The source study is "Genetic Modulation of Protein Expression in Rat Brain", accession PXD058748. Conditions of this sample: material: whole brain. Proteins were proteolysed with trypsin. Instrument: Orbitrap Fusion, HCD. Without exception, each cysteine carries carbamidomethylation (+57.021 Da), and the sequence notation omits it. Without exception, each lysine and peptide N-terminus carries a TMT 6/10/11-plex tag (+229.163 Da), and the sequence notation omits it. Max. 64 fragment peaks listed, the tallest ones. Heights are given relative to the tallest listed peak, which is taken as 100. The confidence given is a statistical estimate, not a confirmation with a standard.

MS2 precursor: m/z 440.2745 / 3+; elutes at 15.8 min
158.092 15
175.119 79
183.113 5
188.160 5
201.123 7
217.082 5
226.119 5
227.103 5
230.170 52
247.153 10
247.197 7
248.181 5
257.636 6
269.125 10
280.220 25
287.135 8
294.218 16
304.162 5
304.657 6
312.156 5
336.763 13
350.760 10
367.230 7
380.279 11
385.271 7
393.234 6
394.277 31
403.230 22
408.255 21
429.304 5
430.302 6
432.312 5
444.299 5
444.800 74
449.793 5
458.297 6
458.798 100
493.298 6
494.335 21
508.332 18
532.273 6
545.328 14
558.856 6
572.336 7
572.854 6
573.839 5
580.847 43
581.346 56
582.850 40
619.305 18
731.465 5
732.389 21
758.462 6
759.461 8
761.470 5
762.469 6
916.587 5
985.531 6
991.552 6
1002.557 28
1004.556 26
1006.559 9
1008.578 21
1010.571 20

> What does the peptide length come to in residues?
Residue count: 7.

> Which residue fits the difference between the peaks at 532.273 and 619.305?
Gap of 87.032 observed, consistent with residue mass 87.032 for serine (S).

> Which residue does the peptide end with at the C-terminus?
R (arginine).

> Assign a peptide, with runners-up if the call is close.
KLSEVER (0.99)

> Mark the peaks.
- y1-NH3, 158.092
- y1, 175.119
- intact tag, 230.170
- y4-H2O 2+, 257.636
- y2-NH3, 287.135
- b1 2+, 294.218
- y2, 304.162
- b2 2+, 350.760
- b3-H2O 2+, 385.271
- b3 2+, 394.277
- y3, 403.230
- b4-H2O 2+, 449.793
- b4 2+, 458.798
- b5 2+, 508.332
- y4, 532.273
- b6 2+, 572.854
- y5, 619.305
- y6, 732.389
- b4, 916.587

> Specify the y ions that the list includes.
y1, y2, y3, y4, y5 and y6.

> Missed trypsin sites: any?
Count: 1. Location: after K1.